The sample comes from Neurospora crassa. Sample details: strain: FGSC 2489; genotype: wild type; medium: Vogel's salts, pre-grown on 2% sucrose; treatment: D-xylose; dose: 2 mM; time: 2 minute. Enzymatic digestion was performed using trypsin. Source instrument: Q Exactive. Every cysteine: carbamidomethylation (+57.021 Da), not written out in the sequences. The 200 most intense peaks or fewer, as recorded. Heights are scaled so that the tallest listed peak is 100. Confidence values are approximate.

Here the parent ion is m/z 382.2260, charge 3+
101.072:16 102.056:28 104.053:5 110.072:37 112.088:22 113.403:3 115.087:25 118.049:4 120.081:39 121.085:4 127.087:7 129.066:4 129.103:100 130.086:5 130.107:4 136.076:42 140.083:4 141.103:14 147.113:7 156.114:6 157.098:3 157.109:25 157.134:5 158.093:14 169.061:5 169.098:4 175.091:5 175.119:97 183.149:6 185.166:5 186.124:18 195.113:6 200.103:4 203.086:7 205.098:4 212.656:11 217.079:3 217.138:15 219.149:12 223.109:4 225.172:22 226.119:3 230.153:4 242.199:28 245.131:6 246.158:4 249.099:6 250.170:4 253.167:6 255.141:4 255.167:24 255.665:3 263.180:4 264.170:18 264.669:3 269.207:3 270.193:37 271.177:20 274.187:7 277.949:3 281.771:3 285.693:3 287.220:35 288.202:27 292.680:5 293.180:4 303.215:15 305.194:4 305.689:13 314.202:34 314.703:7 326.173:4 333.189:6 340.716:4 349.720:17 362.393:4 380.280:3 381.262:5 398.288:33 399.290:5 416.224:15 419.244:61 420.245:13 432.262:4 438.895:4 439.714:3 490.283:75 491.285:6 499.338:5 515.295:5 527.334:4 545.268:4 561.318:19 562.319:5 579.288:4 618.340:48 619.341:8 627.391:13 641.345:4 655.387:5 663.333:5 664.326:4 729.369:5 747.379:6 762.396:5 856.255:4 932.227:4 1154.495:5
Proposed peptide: RIKEGAAMIR
Assignment confidence: almost certain, 99%
Lower-ranked matches: n/a
Modifications: none; Formula: C48H89N17O13S; Explained intensity: 52%; Bond coverage: 8 of 9; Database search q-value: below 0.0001; Protein match: Probable pyridoxal 5'-phosphate synthase subunit pdx-1 (pdx-1, Q9C1K6); Residues: 144-153; Taxon: Neurospora crassa; Residues the ladder does not order: R1-I2
Annotated peaks:
175.119  y1 +R
288.202  y2 +I
419.244  y3 +M
490.283  y4 +A
561.318  y5 +A
618.340  y6 +G
747.379  y7 +E
270.193  b2 +RI
398.288  b3 +K
527.334  b4 +E
264.170  b4^2+
292.680  b5^2+ +G
655.387  b6 +A
157.109  y1-18
158.093  y1-17
271.177  y2-17
729.369  y7-18
253.167  b2-17
127.087  b2-17^2+
380.280  b3-18
255.167  b4-18^2+
242.199  a2
499.338  a4
627.391  a6
101.072  int. GA-28
129.066  int. GA
175.091  int. AM-28
200.103  int. GAA
203.086  int. AM
217.138  int. MI-28
245.131  int. MI
102.056  imm. E
104.053  imm. M
112.088  imm. R-17
264.669  b4^2+ isotope
399.290  b3 isotope
420.245  y3 isotope
491.285  y4 isotope
562.319  y5 isotope
619.341  y6 isotope